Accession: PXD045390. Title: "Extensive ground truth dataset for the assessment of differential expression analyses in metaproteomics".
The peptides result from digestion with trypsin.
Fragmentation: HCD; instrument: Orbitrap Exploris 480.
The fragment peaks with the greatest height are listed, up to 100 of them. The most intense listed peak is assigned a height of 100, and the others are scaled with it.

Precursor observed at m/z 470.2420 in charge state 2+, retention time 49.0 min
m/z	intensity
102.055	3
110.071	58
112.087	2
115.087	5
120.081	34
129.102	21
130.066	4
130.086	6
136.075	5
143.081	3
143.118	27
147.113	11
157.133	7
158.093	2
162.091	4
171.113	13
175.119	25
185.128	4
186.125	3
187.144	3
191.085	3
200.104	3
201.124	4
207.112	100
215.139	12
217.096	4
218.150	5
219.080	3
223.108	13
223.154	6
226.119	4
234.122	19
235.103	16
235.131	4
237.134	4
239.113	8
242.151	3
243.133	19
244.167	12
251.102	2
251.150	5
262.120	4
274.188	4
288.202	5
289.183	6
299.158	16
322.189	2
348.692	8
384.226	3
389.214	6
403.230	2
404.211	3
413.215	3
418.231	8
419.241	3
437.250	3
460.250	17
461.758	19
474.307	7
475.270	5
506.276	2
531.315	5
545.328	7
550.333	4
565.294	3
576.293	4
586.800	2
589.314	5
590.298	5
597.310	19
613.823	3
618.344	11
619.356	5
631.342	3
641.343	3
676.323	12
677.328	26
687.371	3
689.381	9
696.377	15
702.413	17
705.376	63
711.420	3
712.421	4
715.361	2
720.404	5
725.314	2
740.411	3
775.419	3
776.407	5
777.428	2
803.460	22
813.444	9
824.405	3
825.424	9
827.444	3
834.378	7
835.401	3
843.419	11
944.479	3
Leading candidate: SFSSIEAAK - 99%
Formula: C41H66N10O15 | Precursor error: -1.6 ppm | Bond coverage: 7 of 8 | Taxon: Rhizobium johnstonii
Identified fragments: 102.055 imm. E; 120.081 imm. F; 129.102 y(1)-H2O; 130.086 y(1)-NH3; 147.113 y(1); 201.124 y(2)-NH3; 207.112 a(2); 217.096 b(2)-H2O; 218.150 y(2); 235.103 b(2); 289.183 y(3); 418.231 y(4); 531.315 y(5); 618.344 y(6); 687.371 y(7)-H2O; 705.376 y(7)